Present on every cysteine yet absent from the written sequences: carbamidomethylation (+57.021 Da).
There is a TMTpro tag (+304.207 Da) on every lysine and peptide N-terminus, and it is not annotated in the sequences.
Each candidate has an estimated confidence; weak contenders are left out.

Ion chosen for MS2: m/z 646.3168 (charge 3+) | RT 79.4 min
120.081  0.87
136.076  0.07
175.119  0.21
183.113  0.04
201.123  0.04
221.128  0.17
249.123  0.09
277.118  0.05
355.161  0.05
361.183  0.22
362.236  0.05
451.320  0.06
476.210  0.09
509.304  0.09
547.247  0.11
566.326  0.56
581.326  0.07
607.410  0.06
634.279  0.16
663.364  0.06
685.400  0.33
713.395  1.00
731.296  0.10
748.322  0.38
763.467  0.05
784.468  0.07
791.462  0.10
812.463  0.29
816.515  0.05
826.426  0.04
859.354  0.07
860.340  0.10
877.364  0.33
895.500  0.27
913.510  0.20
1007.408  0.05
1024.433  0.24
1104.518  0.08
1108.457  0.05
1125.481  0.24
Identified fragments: 713.395 b4, 120.081 F immonium, 566.326 b3, 748.322 y7, 877.364 y8, 685.400 a4, 812.463 b5, 895.500 b6-18, 1125.481 y10, 1024.433 y9, 361.183 y3, 175.119 y1, 913.510 b6, 221.128 internal TF-28, 634.279 y6, 547.247 y5, 731.296 y7-17, 860.340 y8-17, 509.304 b2, 249.123 internal TF, 476.210 y4, 784.468 a5, 859.354 y8-18, 1108.457 y10-17, 1007.408 y9-17, 362.236 b1, 277.118 internal FE, 183.113 internal VT-18, 201.123 internal VT
Match: GFGFVTFENSADADR
Confidence: 99%
Mass error: -0.1 ppm; Explained intensity: 91%; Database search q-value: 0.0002

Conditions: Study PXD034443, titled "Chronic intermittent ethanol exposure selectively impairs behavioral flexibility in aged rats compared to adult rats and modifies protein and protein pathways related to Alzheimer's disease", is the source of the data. The sample originates from Rattus norvegicus. Digestion of the proteins employed trypsin. Instrument: Q Exactive HF.